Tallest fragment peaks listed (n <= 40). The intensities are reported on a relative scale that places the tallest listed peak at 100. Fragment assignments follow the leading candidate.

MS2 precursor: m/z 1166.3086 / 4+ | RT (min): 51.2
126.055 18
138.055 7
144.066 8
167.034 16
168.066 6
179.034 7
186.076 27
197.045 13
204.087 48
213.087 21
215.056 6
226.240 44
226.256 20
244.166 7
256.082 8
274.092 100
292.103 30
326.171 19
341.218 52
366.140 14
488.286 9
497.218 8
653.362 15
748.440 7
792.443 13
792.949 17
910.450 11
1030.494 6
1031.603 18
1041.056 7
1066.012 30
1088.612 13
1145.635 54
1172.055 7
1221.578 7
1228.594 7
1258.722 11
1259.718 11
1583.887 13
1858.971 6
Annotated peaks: none made
Top hit: not identified

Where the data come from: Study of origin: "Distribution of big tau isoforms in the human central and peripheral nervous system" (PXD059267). Sample source (organism): Homo sapiens. The digesting enzyme was trypsin. Instrument and fragmentation method: Orbitrap Exploris 480, HCD.